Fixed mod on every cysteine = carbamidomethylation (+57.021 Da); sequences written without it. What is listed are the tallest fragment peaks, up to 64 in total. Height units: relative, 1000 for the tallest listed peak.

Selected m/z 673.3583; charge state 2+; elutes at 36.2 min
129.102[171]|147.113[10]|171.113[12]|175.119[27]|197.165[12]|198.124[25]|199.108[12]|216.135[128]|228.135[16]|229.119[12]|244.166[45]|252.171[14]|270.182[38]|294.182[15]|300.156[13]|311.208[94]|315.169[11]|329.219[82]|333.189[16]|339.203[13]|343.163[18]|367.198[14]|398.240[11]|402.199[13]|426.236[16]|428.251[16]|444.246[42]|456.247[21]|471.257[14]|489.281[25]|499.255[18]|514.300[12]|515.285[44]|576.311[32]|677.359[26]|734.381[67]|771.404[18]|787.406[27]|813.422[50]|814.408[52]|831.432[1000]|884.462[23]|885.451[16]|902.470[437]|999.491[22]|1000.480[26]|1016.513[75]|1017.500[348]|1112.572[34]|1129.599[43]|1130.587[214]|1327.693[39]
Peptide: SKLN(deam)APGTSGVTGR
Chance of being right: 0.99
Elemental formula: C55H96N18O21 | Monoisotopic mass: 1344.6997 Da | Share of listed intensity explained: 82% | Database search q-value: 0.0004 | Precursor neutral mass: 1344.702 Da | Order not fixed by the main ion series: S1-K2, G10-V11, T12-G13
Peak assignments:
- 175.119: y1
- 198.124: b2-H2O
- 199.108: b2-NH3
- 216.135: b2
- 229.119: internal LN(deam)
- 300.156: internal LN(deam)A
- 311.208: b3-H2O
- 315.169: internal GVTG
- 329.219: b3
- 333.189: y3
- 343.163: internal PGTS
- 426.236: b4-H2O
- 428.251: internal KLN(deam)A
- 444.246: b4
- 489.281: y5
- 499.255: internal PGTSGV
- 515.285: b5
- 576.311: y6
- 677.359: y7
- 734.381: y8
- 813.422: y9-H2O
- 814.408: y9-NH3
- 831.432: y9
- 884.462: y10-H2O
- 885.451: y10-NH3
- 902.470: y10
- 999.491: y11-H2O
- 1000.480: y11-NH3
- 1017.500: y11
- 1112.572: y12-H2O
- 1130.587: y12

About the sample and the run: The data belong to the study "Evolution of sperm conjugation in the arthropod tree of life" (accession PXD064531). Sample details: organism: Cuerna striata; material: spermatostyles (pooled from several males); extract: SDS-PAGE gel slice, in-gel tryptic digest; fraction: gel slice 2. Peptides were produced with trypsin as the protease. Spectrometer: Orbitrap Fusion Lumos.